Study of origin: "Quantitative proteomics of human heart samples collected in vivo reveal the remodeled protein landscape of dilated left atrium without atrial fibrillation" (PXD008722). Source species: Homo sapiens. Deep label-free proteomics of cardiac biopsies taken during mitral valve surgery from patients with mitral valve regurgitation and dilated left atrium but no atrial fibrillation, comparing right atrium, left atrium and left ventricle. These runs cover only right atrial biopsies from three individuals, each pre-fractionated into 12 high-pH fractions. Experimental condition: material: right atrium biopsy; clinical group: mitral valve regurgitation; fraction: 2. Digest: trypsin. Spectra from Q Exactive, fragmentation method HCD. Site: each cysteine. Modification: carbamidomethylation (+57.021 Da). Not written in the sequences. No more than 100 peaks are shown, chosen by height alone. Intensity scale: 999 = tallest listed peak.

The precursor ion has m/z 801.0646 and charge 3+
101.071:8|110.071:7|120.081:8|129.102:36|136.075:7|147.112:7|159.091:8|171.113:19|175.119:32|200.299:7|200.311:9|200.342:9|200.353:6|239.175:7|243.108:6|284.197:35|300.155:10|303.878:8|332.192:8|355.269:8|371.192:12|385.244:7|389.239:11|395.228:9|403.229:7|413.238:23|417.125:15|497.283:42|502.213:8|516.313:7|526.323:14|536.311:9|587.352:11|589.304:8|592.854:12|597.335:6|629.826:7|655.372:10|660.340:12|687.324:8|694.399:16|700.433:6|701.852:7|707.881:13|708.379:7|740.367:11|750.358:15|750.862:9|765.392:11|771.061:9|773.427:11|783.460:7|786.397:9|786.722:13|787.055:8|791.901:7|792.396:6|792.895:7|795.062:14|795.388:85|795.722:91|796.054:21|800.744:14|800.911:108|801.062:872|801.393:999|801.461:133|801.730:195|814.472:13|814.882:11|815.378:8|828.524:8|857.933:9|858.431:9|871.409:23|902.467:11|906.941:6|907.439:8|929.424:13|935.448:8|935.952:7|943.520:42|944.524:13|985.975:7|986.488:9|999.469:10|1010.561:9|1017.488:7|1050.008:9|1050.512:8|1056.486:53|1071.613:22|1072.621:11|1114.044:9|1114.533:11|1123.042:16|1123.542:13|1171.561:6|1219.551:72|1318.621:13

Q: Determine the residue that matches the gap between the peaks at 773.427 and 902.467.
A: Subtraction gives 129.040, which matches the residue mass of glutamate (E) (129.043).

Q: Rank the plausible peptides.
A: RLCQENQWLRDELAGTQQR
Certainty: 99%

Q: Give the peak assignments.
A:
m/z 801.39: precursor³⁺ iso1
m/z 801.06: precursor³⁺
m/z 801.73: precursor³⁺ iso2
m/z 795.72: precursor-NH3³⁺ iso1
m/z 795.39: precursor-NH3³⁺
m/z 175.12: y1
m/z 796.05: precursor-NH3³⁺ iso2
m/z 1123.04: y18²⁺
m/z 750.36: b11²⁺
m/z 795.06: precursor-H2O³⁺
m/z 1123.54: y18²⁺ iso1
m/z 929.42: b7
m/z 660.34: y6
m/z 371.19: int(ELAG)
m/z 814.88: b12²⁺
m/z 773.43: y7
m/z 902.47: y8
m/z 1114.04: b18²⁺
m/z 857.93: y14²⁺
m/z 858.43: y14²⁺ iso1
m/z 1050.01: b17²⁺
m/z 750.86: b11²⁺ iso1
m/z 1050.51: b17²⁺ iso1
m/z 159.09: immonium W
m/z 589.30: y5
m/z 815.38: b12²⁺ iso1
m/z 687.32: b5
m/z 907.44: b14²⁺ iso1
m/z 935.45: b15²⁺
m/z 101.07: immonium Q
m/z 935.95: b15²⁺ iso1
m/z 792.90: y13-H2O²⁺ iso2
m/z 985.98: b16²⁺
m/z 791.90: y13-H2O²⁺
m/z 1017.49: y9
m/z 906.94: b14²⁺
m/z 792.40: y13-H2O²⁺ iso1
Probable second peptide in the scan: VALVYGQMNEPPGAR/2 at m/z 801.41, with b2 171.11, b3 284.20, y5 497.28, y7 740.37, y8 871.41, y9 999.47, y10 1056.49, y11 1219.55, y12 1318.62